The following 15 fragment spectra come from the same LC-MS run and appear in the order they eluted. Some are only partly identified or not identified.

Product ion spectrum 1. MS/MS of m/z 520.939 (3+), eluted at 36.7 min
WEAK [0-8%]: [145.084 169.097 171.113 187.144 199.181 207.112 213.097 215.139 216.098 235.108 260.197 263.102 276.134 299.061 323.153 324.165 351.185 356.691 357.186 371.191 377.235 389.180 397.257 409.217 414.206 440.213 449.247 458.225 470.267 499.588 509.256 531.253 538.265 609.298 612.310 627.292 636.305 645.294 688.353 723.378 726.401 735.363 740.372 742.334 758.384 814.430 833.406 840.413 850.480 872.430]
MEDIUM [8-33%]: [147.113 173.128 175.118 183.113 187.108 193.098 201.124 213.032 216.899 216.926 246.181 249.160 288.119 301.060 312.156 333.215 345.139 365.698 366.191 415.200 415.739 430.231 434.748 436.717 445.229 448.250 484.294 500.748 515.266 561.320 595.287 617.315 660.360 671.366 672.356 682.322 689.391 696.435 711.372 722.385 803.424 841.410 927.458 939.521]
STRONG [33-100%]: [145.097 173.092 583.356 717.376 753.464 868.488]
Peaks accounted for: {"147.113": "y1", "193.098": "a2", "246.181": "y2", "323.153": "b5^2", "333.215": "y3", "389.180": "b3-H2O", "430.231": "y4-H2O", "436.717": "b7^2", "500.748": "b8^2", "515.266": "parent-NH3^3", "561.320": "y5", "627.292": "b5-H2O", "645.294": "b5", "671.366": "y6-H2O", "672.356": "y6-NH3", "689.391": "y6", "740.372": "b6-H2O", "758.384": "b6", "803.424": "y7", "872.430": "b7"}
Likeliest peptide: GYK(+58.01)HTLNQIDSVK
Estimated confidence: 0.70

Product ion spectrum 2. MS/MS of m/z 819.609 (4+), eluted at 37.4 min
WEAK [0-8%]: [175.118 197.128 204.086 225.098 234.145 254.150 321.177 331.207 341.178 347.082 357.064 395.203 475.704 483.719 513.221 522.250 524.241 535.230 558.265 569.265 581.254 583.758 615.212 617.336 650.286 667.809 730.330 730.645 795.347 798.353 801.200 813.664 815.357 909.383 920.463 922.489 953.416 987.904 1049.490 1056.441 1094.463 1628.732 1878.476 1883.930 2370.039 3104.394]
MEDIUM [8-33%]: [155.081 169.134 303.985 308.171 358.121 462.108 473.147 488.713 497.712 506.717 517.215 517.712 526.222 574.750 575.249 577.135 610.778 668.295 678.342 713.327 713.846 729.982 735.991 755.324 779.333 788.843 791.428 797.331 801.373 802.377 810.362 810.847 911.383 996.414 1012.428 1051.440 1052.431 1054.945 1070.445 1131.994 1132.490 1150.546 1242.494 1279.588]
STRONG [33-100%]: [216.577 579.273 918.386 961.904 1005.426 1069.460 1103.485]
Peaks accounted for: {"155.081": "int. GP", "169.134": "int. PV-CO", "197.128": "int. PV", "225.098": "int. HS", "234.145": "y2", "254.150": "int. GPV", "308.171": "b3", "321.177": "y3", "341.178": "int. GPVS", "395.203": "b4", "497.712": "b10-H2O^2", "506.717": "b10^2", "522.250": "y5", "524.241": "b5", "526.222": "b11-H2O^2", "535.230": "b11^2", "574.750": "b12-H2O^2", "575.249": "b12-NH3^2", "579.273": "y6", "583.758": "b12^2", "650.286": "b7-H2O", "667.809": "b14-H2O^2", "668.295": "b7", "678.342": "y7", "735.991": "y21^3", "779.333": "b8-H2O", "788.843": "y14^2", "791.428": "y8", "797.331": "b8", "909.383": "y17-H2O^2", "911.383": "b9", "918.386": "y17^2", "920.463": "y9", "961.904": "y18^2", "996.414": "y19-H2O^2", "1005.426": "y19^2", "1012.428": "b10", "1051.440": "b11-H2O", "1052.431": "b11-NH3", "1054.945": "y20^2", "1069.460": "b11", "1094.463": "y21-H2O^2", "1103.485": "y21^2", "1131.994": "y22^2", "1132.490": "y22^2+i", "1150.546": "y11", "1242.494": "b24^2", "1279.588": "y12"}
Likeliest peptide: GLHSEGSENTGPVSSGSDC(+57.02)HETEELVGSNSSK as its M+1 isotope
Estimated confidence: 0.99
Elemental formula: C129H204N40O58S; Bond coverage: 22 of 31; Taxon: Bos taurus; Order taken from the database: G1-H3, G6-S7, G16-D18, C19-H20, T22-E23, S28-N29, S31-K32

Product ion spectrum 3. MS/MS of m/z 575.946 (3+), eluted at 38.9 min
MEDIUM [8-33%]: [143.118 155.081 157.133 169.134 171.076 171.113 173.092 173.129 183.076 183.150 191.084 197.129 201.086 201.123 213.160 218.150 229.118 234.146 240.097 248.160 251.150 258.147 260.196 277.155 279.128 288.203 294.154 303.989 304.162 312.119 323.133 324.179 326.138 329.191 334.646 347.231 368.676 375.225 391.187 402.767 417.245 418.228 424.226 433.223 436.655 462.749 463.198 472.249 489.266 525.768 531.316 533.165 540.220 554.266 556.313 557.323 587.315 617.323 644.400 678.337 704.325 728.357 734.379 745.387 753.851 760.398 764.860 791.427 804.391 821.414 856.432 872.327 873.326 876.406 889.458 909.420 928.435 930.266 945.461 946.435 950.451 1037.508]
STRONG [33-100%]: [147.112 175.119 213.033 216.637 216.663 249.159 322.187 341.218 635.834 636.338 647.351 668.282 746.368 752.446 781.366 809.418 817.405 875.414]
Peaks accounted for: {"147.112": "y1", "251.150": "b2", "258.147": "y2-H2O", "334.646": "b5^2", "391.187": "b6^2", "418.228": "y4", "489.266": "y5", "540.220": "b4", "617.323": "y6", "668.282": "b5", "728.357": "y7-H2O", "746.368": "y7", "781.366": "b6", "817.405": "y8", "909.420": "b7", "928.435": "y9-NH3", "945.461": "y9"}
Likeliest peptide: HLC(+57.02)Q(+0.98)QLQAEQAAAEK
Estimated confidence: 0.90
Not ruled out: HLC(+57.02)QQ(+0.98)LQAEQAAAEK, 0.05
Elemental formula: C71H116N22O26S; Bond coverage: 10 of 14; Taxon: Bos taurus; Order taken from the database: H1-L2, C3-Q4, A12-E14

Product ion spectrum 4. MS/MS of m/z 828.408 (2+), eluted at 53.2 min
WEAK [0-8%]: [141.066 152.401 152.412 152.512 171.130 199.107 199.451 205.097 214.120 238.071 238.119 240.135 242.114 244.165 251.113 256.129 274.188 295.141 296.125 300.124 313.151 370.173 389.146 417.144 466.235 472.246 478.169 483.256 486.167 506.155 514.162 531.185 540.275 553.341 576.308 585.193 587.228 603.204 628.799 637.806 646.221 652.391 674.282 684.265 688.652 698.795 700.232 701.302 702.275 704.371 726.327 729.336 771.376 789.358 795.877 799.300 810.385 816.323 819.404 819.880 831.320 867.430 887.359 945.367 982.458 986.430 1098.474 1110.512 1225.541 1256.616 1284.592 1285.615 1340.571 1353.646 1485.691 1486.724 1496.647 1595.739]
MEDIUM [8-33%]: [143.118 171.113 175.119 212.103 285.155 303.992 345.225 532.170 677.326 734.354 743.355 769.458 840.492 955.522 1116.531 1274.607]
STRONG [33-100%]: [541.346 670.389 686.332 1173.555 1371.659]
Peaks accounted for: no ion series assigned
Likeliest peptide: unidentified

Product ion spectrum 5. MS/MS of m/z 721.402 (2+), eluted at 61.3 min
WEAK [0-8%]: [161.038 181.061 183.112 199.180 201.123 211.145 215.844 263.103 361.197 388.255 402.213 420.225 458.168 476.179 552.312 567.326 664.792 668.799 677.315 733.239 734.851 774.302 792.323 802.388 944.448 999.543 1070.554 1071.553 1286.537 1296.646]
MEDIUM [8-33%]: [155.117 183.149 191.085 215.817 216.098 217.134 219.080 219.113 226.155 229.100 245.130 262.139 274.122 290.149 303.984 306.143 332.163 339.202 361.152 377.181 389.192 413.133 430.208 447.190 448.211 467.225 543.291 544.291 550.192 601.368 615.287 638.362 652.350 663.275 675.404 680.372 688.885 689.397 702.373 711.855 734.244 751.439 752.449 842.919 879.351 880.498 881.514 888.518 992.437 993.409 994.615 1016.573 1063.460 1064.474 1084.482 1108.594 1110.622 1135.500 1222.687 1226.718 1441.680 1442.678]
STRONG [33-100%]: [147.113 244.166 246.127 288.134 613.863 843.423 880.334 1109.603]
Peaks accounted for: {"147.113": "y1", "216.098": "b2", "388.255": "y3", "613.863": "y11^2", "675.404": "y6", "888.518": "y8", "999.543": "y9-NH3", "1016.573": "y9", "1226.718": "y11"}
Likeliest peptide: SQPLQNVSTVLQK
Estimated confidence: 0.60

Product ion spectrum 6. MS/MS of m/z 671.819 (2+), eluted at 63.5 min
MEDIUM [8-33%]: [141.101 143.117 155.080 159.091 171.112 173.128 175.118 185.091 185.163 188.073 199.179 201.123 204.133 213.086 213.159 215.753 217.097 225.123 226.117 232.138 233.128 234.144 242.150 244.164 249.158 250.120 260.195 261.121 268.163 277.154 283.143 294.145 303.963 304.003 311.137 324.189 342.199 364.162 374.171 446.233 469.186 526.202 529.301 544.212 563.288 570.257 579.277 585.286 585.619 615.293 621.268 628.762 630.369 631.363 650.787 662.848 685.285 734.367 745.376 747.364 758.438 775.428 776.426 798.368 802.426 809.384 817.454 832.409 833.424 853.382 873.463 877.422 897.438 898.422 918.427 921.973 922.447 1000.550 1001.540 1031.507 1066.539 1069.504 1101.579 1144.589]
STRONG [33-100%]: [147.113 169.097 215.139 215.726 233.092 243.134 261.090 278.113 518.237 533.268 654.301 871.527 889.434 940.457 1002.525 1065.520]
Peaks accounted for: {"147.113": "y1", "250.120": "a2", "261.090": "b2-NH3", "278.113": "b2", "294.145": "y2", "533.268": "y9^2", "570.257": "y4", "685.285": "y5", "734.367": "y6-CH4SO", "798.368": "y6", "897.438": "y7", "1065.520": "y9"}
Likeliest peptide: YNPAVIDFEM(+15.99)K
Estimated confidence: 0.99
Elemental formula: C61H91N13O19S; Bond coverage: 7 of 10; Taxon: Bos taurus; Order taken from the database: Y1-N2, P3-A4, F8-E9

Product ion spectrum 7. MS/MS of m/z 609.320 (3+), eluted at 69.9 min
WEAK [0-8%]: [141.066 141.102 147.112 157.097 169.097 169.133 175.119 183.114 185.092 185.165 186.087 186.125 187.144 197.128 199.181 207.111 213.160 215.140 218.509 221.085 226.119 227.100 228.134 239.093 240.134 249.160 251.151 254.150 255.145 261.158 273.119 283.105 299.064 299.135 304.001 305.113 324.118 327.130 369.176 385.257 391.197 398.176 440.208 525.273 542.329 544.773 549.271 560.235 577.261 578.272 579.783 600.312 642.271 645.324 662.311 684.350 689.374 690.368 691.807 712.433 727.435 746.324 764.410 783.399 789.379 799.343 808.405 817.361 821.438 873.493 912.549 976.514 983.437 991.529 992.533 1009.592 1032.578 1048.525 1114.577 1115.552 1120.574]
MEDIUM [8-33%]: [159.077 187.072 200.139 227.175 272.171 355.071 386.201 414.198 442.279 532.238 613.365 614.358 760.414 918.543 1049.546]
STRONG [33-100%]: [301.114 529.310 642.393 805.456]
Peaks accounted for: {"147.112": "y1", "186.087": "b2", "261.158": "y2", "542.329": "y5", "613.365": "y6", "712.433": "y7", "799.343": "b8-H2O", "912.549": "y9"}
Likeliest peptide: QGQETAMAPSLVAPALNK
Estimated confidence: 0.75

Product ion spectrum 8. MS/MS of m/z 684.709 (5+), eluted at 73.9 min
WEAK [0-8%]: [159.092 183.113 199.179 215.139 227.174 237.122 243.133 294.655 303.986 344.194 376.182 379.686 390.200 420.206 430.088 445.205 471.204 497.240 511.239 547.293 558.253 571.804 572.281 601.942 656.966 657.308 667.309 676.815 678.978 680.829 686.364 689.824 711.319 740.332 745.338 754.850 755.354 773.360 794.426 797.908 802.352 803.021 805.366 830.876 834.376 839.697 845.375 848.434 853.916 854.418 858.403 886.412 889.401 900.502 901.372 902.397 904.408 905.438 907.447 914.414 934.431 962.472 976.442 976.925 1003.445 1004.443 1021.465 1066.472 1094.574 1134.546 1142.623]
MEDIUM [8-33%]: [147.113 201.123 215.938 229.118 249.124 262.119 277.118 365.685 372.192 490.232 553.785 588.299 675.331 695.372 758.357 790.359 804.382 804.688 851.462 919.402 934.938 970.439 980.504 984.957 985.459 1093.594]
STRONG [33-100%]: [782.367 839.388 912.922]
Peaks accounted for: {"147.113": "y1", "159.092": "imm. W", "379.686": "b6^2", "572.281": "b5", "656.966": "y16^3", "680.829": "y11-H2O^2", "689.824": "y11^2", "711.319": "y17^3", "755.354": "y12^2", "758.357": "b6", "773.360": "y6-H2O", "802.352": "y20^3", "845.375": "y21^3", "854.418": "y14^2", "886.412": "b7", "934.431": "y15^2", "934.938": "y15^2+i", "976.442": "y16-NH3^2", "984.957": "y16^2", "985.459": "y16^2+i", "1066.472": "y17^2"}
Likeliest peptide: VDRNSWQEGDTYTC(+57.02)VVMHEALHN(+0.98)HYTQK
Estimated confidence: 0.40
Not ruled out: VDRNSWQEGDTYTC(+57.02)VVMHEALHNHYTQ(+0.98)K, 0.15

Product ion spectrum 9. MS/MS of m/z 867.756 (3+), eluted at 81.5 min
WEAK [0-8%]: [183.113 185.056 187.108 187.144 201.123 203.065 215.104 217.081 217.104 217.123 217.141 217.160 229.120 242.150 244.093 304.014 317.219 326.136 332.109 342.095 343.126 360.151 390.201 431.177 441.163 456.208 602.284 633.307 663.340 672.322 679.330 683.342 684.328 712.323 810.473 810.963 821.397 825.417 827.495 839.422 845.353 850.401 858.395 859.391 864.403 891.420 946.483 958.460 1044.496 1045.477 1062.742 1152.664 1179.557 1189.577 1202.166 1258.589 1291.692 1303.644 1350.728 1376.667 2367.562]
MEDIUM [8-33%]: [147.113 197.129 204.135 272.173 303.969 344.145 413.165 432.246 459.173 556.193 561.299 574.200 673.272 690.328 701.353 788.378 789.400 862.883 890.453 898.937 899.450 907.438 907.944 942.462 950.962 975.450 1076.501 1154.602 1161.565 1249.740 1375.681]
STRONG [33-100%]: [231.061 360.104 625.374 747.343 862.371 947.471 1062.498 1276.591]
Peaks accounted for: {"147.113": "y1", "343.126": "b4-H2O", "390.201": "y3", "456.208": "b5-H2O", "602.284": "b6", "633.307": "y5", "672.322": "y6-H2O", "683.342": "b7-H2O", "684.328": "b7-NH3", "690.328": "y6", "701.353": "b7", "747.343": "y7", "788.378": "b8", "821.397": "y15-H2O^2", "845.353": "y8-NH3", "850.401": "y16-NH3^2", "862.371": "y8", "898.937": "y17-NH3^2", "907.438": "y17^2", "907.944": "y17^2+i", "942.462": "b10", "950.962": "y18^2", "975.450": "y9", "1076.501": "y10", "1189.577": "y11", "1303.644": "y12"}
Likeliest peptide: GDSTLQVSPGLNENLTIN(+0.98)GGGWNEK
Estimated confidence: 0.99
Elemental formula: C110H173N31O42; Bond coverage: 14 of 24; Taxon: Bos taurus; Order taken from the database: G1-Q6, P9-G10, L11-E13, G21-W22, N23-E24

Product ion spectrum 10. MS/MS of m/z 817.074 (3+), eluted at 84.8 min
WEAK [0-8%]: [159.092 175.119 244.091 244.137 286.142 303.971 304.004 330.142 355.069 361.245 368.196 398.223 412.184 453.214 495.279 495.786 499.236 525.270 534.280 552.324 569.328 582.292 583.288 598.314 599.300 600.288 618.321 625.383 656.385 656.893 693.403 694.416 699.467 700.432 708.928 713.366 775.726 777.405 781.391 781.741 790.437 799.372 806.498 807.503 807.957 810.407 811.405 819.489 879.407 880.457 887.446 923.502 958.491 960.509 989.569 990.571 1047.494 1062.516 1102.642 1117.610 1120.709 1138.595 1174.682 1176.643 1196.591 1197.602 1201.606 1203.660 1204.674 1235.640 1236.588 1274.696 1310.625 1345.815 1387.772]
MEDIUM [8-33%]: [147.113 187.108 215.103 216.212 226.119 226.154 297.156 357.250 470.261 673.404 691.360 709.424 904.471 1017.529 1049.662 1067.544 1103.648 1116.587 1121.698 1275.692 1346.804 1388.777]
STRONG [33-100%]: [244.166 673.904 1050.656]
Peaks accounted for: {"147.113": "y1", "361.245": "y3", "398.223": "b3", "525.270": "b10-H2O^2", "534.280": "b10^2", "691.360": "y6", "713.366": "b6", "790.437": "y7", "810.407": "b7", "811.405": "y15-NH3^2", "887.446": "y8-NH3", "904.471": "y8", "923.502": "b8", "1067.544": "b10", "1138.595": "b11", "1196.591": "y10", "1197.602": "y10+i", "1310.625": "y11"}
Likeliest peptide: LFHISDPLSGANEYNVNTDTLK as its M+1 isotope
Estimated confidence: 0.90
Elemental formula: C108H166N28O37; Bond coverage: 12 of 21; Taxon: Bos taurus; Order taken from the database: L1-H3, I4-D6, S9-G10, E13-Y14, N17-D19, T20-L21

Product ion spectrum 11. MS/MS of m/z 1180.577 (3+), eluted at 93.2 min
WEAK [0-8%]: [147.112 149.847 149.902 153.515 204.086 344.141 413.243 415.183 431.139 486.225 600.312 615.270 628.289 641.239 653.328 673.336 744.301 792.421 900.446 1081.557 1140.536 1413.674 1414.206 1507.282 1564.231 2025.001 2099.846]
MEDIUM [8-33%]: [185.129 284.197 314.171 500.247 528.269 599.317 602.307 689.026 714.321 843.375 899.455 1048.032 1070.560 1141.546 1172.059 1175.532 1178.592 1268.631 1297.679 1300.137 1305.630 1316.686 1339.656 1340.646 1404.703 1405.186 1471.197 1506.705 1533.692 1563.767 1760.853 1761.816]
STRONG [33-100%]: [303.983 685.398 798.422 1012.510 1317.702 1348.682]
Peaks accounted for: {"185.129": "b2", "284.197": "b3", "413.243": "b4", "415.183": "int. AVED", "431.139": "int. EDAD", "528.269": "b5", "673.336": "int. PPM(+15.99)FLA", "685.398": "y7", "714.321": "b7", "843.375": "b8", "1012.510": "y19^2", "1048.032": "y20^2", "1070.560": "y11", "1297.679": "y13", "1300.137": "y24^2", "1316.686": "y25-CH4SO^2", "1339.656": "y25-H2O^2", "1348.682": "y25^2", "1404.703": "y26-NH3^2", "1563.767": "y15"}
Likeliest peptide: IAVEDADEPPM(+15.99)FLAPSYIHEVQENAAPGTVVGR as its M+1 isotope
Estimated confidence: 0.60
Not ruled out: IAVEDADEPP(+15.99)MFLAPSYIHEVQENAAPGTVVGR as its M+1 isotope, 0.25; IAVEDADEP(+15.99)PMFLAPSYIHEVQENAAPGTVVGR as its M+1 isotope, 0.05
Taxon: Bos taurus

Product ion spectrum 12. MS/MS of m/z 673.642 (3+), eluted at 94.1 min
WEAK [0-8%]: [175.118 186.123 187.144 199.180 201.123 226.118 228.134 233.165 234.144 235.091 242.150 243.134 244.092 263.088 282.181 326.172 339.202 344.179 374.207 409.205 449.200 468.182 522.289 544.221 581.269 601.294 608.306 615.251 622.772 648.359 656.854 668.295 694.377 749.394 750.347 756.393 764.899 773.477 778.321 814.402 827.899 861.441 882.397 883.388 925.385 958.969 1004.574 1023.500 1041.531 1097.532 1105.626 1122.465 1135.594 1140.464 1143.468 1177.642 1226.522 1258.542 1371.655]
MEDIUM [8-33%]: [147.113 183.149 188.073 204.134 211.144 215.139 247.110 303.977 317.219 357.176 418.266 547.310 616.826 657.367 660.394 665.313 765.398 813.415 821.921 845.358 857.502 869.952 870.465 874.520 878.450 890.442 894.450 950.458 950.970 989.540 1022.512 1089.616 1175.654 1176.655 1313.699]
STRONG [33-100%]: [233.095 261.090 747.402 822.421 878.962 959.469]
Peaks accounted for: {"147.113": "y1", "244.092": "b2", "374.207": "y6^2", "409.205": "y3", "468.182": "b4", "522.289": "y4", "615.251": "b5", "747.402": "y6", "778.321": "b6", "878.450": "y7", "925.385": "b7", "1122.465": "b9-H2O", "1140.464": "b9"}
Likeliest peptide: DQSHFYFSQMPQIFDK as its M+1 isotope
Estimated confidence: 0.90
Elemental formula: C93H128N22O27S; Bond coverage: 10 of 15; Taxon: Bos taurus; Order taken from the database: D1-Q2, S3-H4, S8-Q9, P11-Q12, F14-D15

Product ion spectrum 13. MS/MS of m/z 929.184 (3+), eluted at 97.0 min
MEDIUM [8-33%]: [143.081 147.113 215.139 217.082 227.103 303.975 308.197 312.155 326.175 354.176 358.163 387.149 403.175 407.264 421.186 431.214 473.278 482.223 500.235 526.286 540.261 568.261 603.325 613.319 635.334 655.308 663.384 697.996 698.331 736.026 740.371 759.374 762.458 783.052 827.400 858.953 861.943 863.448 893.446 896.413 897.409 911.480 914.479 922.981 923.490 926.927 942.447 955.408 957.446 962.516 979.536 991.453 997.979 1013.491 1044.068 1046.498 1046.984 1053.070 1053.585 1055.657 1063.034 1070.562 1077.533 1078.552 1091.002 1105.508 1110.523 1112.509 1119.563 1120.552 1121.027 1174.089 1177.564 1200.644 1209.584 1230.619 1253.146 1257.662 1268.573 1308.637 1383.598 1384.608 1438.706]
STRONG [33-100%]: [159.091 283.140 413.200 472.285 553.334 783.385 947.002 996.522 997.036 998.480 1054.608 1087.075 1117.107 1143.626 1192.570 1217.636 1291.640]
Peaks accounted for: {"553.334": "y5", "663.384": "b6", "762.458": "b7", "858.953": "y16^2", "861.943": "b16^2", "911.480": "b17^2", "947.002": "b18^2", "996.522": "b19^2", "1044.068": "b20-H2O^2", "1053.070": "b20^2", "1053.585": "y20-NH3^2", "1117.107": "b21^2"}
Likeliest peptide: VLLEAHVPLPHGTDNEVAVLQPPLVQ
Estimated confidence: 0.85
Elemental formula: C127H205N33O37; Bond coverage: 9 of 25; Taxon: Bos taurus; Order taken from the database: V1-H6, P8-P10, H11-E16, P22-Q26

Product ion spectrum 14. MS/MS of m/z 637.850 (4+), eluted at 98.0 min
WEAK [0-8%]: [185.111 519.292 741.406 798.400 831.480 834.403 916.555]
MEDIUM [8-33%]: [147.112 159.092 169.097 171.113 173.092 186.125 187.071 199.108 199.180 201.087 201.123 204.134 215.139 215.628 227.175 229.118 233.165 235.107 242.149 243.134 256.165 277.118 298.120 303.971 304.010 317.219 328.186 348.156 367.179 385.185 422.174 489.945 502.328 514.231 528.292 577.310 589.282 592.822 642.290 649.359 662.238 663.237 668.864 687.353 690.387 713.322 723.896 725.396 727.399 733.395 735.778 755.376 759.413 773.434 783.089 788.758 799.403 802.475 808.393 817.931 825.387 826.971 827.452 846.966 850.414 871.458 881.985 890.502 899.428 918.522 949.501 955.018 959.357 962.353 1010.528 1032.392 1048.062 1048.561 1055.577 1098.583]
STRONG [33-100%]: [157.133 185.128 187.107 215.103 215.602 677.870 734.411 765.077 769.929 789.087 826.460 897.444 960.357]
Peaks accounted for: {"147.112": "y1", "157.133": "a2", "159.092": "imm. W", "169.097": "int. AP", "171.113": "int. LG", "185.128": "b2", "186.125": "y2-H2O", "187.107": "y2-NH3", "199.108": "int. PT", "201.123": "int. TV", "204.134": "y2", "215.139": "int. LE-CO", "242.149": "int. QL", "243.134": "int. LE", "256.165": "b3", "317.219": "y3", "367.179": "int. PTW-H2O", "385.185": "int. PTW", "489.945": "y13^3", "514.231": "int. PTWE", "519.292": "y9-H2O^2", "528.292": "y9^2", "592.822": "y10^2", "642.290": "int. PTWEQ", "649.359": "y11^2", "668.864": "y12-H2O^2", "677.870": "y12^2", "734.411": "y13^2", "755.376": "int. PTWEQL", "765.077": "y20^3", "769.929": "y14^2", "788.758": "y21^3", "789.087": "y21^3+i", "881.985": "y16-NH3^2", "890.502": "y16^2", "897.444": "b8", "918.522": "y8", "955.018": "y17^2", "1010.528": "b9", "1048.062": "y18^2", "1048.561": "y18^2+i", "1055.577": "y9", "1098.583": "y19^2"}
Likeliest peptide: ALAPTWEQLALGLEHSETVK(+57.02)IGK
Estimated confidence: 0.70

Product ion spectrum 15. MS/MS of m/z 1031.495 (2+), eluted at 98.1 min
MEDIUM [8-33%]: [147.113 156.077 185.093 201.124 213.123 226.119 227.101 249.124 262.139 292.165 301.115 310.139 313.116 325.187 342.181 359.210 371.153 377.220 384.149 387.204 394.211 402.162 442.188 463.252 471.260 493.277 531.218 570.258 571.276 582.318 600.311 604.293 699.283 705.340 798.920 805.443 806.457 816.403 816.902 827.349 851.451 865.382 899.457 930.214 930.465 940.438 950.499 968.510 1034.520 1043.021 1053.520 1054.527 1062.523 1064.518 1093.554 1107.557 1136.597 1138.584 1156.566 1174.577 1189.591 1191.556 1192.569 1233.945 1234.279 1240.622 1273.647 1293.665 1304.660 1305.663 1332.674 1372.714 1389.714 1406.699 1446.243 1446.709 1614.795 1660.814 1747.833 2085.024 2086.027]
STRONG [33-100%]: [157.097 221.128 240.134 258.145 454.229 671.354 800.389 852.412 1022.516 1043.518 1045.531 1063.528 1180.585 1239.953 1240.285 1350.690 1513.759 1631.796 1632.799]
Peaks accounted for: {"147.113": "y1", "240.134": "int. GLS-H2O", "258.145": "int. GLS", "262.139": "y2", "301.115": "b3", "384.149": "b4-H2O", "402.162": "b4", "531.218": "b5-H2O", "604.293": "y5", "705.340": "y6", "852.412": "y7", "1022.516": "y9", "1093.554": "y10", "1180.585": "y11", "1192.569": "b12-H2O", "1293.665": "y12", "1332.674": "y13-H2O", "1350.690": "y13", "1513.759": "y14", "1660.814": "y15"}
Likeliest peptide: AN(+0.98)NTFYGLSAGIFTNDIDK
Estimated confidence: 0.70
Not ruled out: ANN(+0.98)TFYGLSAGIFTNDIDK, 0.30
Taxon: Bos taurus

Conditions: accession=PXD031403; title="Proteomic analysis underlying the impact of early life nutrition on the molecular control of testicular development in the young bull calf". The sample was prepared from Bos taurus. Holstein bull calves were fed a high or moderate plane of nutrition for the first 12 weeks of life. Testes parenchyma proteomes were compared to see how early life nutrition affects testicular development. The sample: material: testes parenchyma. The peptides come from proteins digested with trypsin. The measurements used Q Exactive as the mass spectrometer and HCD for fragmentation.